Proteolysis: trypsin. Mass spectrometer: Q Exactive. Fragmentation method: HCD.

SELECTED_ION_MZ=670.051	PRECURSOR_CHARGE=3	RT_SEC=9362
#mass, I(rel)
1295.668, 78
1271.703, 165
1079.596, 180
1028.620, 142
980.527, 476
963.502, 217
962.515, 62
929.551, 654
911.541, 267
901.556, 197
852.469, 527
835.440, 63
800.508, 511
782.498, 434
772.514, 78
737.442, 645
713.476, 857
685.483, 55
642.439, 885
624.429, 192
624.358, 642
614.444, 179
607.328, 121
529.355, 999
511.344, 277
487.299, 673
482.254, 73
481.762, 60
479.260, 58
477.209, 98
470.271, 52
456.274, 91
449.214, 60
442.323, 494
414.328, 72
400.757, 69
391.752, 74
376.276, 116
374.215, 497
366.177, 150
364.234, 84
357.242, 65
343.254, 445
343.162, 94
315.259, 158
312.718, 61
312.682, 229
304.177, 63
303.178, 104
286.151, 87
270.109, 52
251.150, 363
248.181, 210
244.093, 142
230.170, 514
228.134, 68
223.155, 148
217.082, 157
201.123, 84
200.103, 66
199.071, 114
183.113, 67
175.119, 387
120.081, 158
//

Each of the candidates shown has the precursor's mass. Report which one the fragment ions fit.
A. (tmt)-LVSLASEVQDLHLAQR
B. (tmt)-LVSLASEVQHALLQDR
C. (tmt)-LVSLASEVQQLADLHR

A

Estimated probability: 0.99
Assignments: 175.119 = y1, 303.178 = y2, 374.215 = y3, 487.299 = y4, 624.358 = y5, 312.682 = y5++, 737.442 = y6, 852.469 = y7, 980.527 = y8, 1079.596 = y9, 1295.668 = y11, 343.254 = b1, 442.323 = b2, 529.355 = b3, 642.439 = b4, 713.476 = b5, 800.508 = b6, 929.551 = b7, 1028.620 = b8, 1271.703 = b10, 286.151 = y2-NH3, 470.271 = y4-NH3, 607.328 = y5-NH3, 835.440 = y7-NH3, 962.515 = y8-H2O, 963.502 = y8-NH3, 481.762 = y8-H2O++, 482.254 = y8-NH3++, 511.344 = b3-H2O, 624.429 = b4-H2O, 782.498 = b6-H2O, 911.541 = b7-H2O, 315.259 = a1, 414.328 = a2, 614.444 = a4, 685.483 = a5, 772.514 = a6, 901.556 = a7, 183.113 = internal SL-H2O, 199.071 = internal SE-H2O, 200.103 = internal AQ, 201.123 = internal SL, 217.082 = internal SE, 223.155 = internal LH-CO, 228.134 = internal VQ, 244.093 = internal QD, 251.150 = internal LH, 343.162 = internal VQD, 364.234 = internal LHL, 366.177 = internal DLH, 479.260 = internal DLHL, 230.170 = tag ion